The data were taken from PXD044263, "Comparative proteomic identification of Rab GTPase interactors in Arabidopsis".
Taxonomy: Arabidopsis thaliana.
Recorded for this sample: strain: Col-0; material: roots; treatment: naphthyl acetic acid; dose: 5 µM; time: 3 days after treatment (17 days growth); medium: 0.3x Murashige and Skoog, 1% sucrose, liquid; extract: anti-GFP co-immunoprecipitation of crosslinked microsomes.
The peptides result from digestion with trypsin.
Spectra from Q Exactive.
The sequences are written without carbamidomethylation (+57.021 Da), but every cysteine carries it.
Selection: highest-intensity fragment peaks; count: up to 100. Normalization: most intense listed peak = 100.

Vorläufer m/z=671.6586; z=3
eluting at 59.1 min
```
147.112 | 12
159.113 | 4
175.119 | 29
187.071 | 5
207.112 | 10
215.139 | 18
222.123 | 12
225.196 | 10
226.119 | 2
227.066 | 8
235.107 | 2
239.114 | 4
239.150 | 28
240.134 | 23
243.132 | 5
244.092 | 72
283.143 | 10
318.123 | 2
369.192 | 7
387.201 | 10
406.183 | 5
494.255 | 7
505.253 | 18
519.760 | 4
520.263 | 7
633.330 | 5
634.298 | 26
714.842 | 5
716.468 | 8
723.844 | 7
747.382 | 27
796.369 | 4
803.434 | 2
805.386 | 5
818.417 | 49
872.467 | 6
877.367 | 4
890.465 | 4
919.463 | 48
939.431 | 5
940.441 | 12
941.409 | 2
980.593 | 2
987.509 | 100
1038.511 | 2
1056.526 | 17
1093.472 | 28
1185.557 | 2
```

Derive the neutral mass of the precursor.
Result 2011.954 Da; calc: (m/z − 1.00728) × 3.

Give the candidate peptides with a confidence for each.
QKFYGGFEHTALEVACR (0.99)

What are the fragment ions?
175.119 y1+; 215.139 LE-CO internal; 239.114 HT internal; 239.150 b2-H2O+; 240.134 b2-NH3+; 243.132 LE internal; 318.123 y2-NH3+; 387.201 b3-NH3+; 406.183 y3+; 505.253 y4+; 519.760 y9-H2O++; 634.298 y5+; 714.842 y13-H2O++; 723.844 y13++; 747.382 y6+; 796.369 y14-H2O++; 818.417 y7+; 919.463 y8+; 939.431 b8-H2O+; 1038.511 y9-H2O+; 1056.526 y9+; 1185.557 y10+

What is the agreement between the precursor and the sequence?
m/z (calc) = 671.6598; error = -1.7 ppm.

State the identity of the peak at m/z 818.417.
m/z 818.417 is y7+: the last 7 residues (ALEVACR), charge 1+.

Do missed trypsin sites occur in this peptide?
Missed after K2; count 1.